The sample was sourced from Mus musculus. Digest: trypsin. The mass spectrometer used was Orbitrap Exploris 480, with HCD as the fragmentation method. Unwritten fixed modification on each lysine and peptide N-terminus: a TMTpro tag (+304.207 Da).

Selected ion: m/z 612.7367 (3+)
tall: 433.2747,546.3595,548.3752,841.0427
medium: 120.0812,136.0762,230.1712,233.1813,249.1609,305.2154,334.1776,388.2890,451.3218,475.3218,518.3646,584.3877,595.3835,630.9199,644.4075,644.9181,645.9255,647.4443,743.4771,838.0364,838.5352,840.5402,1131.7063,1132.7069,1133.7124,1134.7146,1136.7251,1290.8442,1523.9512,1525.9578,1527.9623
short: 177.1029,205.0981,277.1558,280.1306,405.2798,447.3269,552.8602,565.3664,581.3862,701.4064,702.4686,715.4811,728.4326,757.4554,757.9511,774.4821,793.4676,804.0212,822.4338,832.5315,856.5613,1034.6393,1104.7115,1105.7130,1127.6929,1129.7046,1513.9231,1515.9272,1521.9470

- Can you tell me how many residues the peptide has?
  It contains 8 residues.

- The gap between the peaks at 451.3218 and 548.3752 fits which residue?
  Gap 97.0534: proline (P), residue mass 97.0528.

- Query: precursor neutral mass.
  By the relation M = (m/z − 1.00728) × 3, M is 1835.188 Da.

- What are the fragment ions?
  451.3218 is y1 +K | 548.3752 is y2 +P | 647.4443 is y3 +V | 1290.8442 is y6 +PNK | 645.9255 is y6(2+) | 702.4686 is y7(2+) +L | 433.2747 is b1 +Q | 546.3595 is b2 +L | 757.4554 is b4 +PN | 595.3835 is b5(2+) +K | 644.9181 is b6(2+) +V | 405.2798 is a1 | 518.3646 is a2 | 644.4075 is internal-PNK | 743.4771 is internal-PNKV | 305.2154 is cleaved tag

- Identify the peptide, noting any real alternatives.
  QLPNKVPK (0.99)

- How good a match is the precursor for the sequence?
  With a calculated m/z of 612.7344, the error comes to +3.7 ppm.